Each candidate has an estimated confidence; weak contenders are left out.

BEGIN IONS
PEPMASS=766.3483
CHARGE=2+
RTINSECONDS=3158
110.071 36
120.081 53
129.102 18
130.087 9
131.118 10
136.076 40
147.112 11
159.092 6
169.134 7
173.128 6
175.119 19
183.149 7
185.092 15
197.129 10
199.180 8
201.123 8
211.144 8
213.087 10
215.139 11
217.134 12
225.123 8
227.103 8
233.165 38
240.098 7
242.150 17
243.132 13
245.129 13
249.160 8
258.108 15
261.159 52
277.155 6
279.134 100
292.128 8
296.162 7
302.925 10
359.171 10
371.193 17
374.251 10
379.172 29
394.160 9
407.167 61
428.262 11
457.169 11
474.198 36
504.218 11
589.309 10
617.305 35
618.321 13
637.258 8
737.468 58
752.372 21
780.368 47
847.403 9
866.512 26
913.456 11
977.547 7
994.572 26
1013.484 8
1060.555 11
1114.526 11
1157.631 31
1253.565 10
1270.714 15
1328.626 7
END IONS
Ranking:
* [Delta:H(2)C(2)]-DAGHPLYPFNDPY 85%
Error: +2.7 ppm
Cleavages seen: 7 of 12
Species: Homo sapiens
Fragment annotation: 279.134 y2, 407.167 b4, 120.081 F immonium, 780.368 b7, 136.076 Y immonium, 110.071 H immonium, 474.198 int(PFND), 617.305 b6, 379.172 a4, 752.372 a7, 185.092 a2, 504.218 b5, 1253.565 b11, 359.171 int(PFN), 589.309 a6, 213.087 b2, 394.160 y3, 637.258 y5-H2O

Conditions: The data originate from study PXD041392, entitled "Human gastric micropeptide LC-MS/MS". The sample comes from Homo sapiens. Sample details: extract: 3-10 kDa ultrafiltration fraction. Protease: trypsin. Setup: Orbitrap Fusion Lumos, HCD.